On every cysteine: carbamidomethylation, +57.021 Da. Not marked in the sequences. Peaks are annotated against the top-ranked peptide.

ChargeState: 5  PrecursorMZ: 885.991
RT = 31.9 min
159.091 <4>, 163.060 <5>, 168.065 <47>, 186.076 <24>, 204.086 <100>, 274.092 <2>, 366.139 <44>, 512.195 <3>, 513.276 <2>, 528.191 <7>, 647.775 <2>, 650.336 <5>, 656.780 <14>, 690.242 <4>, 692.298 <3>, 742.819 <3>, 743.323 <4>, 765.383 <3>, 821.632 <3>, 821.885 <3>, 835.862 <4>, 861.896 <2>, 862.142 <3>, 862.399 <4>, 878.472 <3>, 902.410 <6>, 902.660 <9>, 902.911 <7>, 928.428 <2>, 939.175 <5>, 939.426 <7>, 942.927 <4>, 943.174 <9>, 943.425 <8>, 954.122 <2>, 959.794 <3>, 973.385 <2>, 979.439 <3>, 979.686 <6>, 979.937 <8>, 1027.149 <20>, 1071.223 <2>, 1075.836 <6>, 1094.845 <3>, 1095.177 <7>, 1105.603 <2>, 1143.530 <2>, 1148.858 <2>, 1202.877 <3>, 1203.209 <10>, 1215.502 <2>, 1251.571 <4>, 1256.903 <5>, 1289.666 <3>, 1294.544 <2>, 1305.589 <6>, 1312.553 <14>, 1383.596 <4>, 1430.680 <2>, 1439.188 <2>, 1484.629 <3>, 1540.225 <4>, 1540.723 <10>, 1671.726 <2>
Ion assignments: 513.276 (y5); 650.336 (y6); 928.428 (y8); 1215.502 (y11); 1312.553 (y12); 656.780 (y12++); 1383.596 (y13); 692.298 (y13++); 1484.629 (y14); 742.819 (y14++); 835.862 (y15++); 942.927 (y17++); 765.383 (b8); 878.472 (b9); 1105.603 (b11); 1294.544 (y12-H2O); 647.775 (y12-H2O++); 168.065 (HexNAc-2H2O); 186.076 (HexNAc-H2O); 204.086 (HexNAc); 366.139 (HexHexNAc); 512.195 (HexHexNAcFuc); 528.191 (Hex2HexNAc); 861.896 (Y3++++); 902.410 (Y4++++); 1027.149 (Y1+++); 1075.836 (Y1+Fuc+++); 1094.845 (Y2+++); 1143.530 (Y2+Fuc+++); 1148.858 (Y3+++); 1202.877 (Y4+++); 1256.903 (Y5+++); 1540.225 (Y1++); 159.091 (immonium W); 743.323 (y14++ isotope); 862.142 (Y3++++ isotope); 862.399 (Y3++++ 2nd isotope); 902.660 (Y4++++ isotope); 902.911 (Y4++++ 2nd isotope); 943.425 (y17++ isotope); 1095.177 (Y2+++ isotope); 1203.209 (Y4+++ isotope); 1540.723 (Y1++ isotope)
Candidate sequences:
1. AEIHGGSLINLTWTAPGDDYDHGTAHK, glycosylated (about 1550 Da of glycan, composition uncertain)	0.90
Neutral mass: 4424.919 Da

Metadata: Enzyme used for proteolysis: trypsin. Dissociation method: HCD.